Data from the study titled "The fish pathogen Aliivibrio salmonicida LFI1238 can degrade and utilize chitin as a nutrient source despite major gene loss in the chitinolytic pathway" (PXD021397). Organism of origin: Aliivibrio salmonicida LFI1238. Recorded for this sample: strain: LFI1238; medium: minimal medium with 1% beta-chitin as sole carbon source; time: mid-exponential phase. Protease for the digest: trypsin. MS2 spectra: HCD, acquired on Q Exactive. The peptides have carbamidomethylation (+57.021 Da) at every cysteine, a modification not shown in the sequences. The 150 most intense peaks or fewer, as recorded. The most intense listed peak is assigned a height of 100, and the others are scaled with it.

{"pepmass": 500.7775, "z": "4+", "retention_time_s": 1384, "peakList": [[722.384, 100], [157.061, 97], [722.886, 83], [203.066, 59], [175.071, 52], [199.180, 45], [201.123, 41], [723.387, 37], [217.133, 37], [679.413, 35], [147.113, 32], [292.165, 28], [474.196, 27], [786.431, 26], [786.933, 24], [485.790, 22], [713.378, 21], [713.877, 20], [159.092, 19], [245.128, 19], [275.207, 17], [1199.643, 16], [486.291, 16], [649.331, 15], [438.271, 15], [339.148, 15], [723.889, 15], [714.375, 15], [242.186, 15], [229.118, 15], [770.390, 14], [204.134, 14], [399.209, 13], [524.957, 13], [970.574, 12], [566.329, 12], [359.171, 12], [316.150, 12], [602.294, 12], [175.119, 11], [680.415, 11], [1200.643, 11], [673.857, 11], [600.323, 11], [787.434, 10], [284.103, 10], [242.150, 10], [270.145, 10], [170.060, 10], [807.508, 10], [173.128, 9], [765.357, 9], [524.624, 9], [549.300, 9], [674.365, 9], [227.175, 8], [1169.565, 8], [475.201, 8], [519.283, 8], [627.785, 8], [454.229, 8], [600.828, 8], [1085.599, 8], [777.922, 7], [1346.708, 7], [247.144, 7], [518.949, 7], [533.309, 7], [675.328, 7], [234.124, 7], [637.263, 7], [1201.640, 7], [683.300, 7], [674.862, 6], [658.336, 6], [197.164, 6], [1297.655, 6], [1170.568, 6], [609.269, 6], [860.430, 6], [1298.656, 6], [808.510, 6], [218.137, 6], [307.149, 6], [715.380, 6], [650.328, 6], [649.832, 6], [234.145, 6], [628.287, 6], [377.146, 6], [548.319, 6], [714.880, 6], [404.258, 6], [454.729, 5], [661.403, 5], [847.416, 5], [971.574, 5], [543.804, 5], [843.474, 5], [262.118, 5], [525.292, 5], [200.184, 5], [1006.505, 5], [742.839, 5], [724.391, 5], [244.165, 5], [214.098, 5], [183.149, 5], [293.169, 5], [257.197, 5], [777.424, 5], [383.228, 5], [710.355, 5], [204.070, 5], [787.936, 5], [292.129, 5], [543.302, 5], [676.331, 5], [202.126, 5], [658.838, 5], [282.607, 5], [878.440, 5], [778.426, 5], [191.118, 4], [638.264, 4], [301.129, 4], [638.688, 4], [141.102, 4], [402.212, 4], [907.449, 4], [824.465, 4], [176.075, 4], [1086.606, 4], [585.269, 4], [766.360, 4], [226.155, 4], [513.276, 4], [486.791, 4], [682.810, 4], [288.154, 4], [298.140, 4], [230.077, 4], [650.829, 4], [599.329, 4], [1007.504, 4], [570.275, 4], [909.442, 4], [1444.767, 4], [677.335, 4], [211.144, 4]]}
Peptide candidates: {"SDIIKPFNDYKIQYKK": "high, 99%"}
Monoisotopic mass: 1999.0779 Da | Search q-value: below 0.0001 | Order not fixed by the main ion series: S1-D2
Explained peaks:
y1 147.113
y2 275.207
y3 438.271
y4 566.329
y5 679.413
y6 807.508
y6++ 404.258
y7 970.574
y7++ 485.790
y8 1085.599
y8++ 543.302
y9 1199.643
y9++ 600.323
y10 1346.708
y10++ 673.857
y11++ 722.384
y12++ 786.431
y12+++ 524.624
b2 203.066
b3 316.150
y2-H2O 257.197
y4-H2O 548.319
y4-NH3 549.300
y11-H2O++ 713.378
y12-H2O++ 777.424
y12-NH3++ 777.922
b3-H2O 298.140
a2 175.071
a3 288.154
int PFN 359.171
int FND 377.146
int PFND 474.196
int YKIQ 533.309
int PFNDY 637.263
int PFNDYK 765.357
a2 isotope 176.075
b2 isotope 204.070
int PFND isotope 475.201
y7++ isotope 486.291
y7++ 2nd isotope 486.791
y12+++ isotope 524.957
y12+++ 2nd isotope 525.292
y8++ isotope 543.804
y9++ isotope 600.828
int PFNDY isotope 638.264
y10++ isotope 674.365
y10++ 2nd isotope 674.862
y5 isotope 680.415
y11-H2O++ isotope 713.877
y11-H2O++ 2nd isotope 714.375
y11-H2O++ 3rd isotope 714.880
y11++ isotope 722.886
y11++ 2nd isotope 723.387
y11++ 3rd isotope 723.889
int PFNDYK isotope 766.360
y12-NH3++ isotope 778.426
y12++ isotope 786.933
y12++ 2nd isotope 787.434
y12++ 3rd isotope 787.936
y6 isotope 808.510
y7 isotope 971.574
y8 isotope 1086.606
y9 isotope 1200.643
y9 2nd isotope 1201.640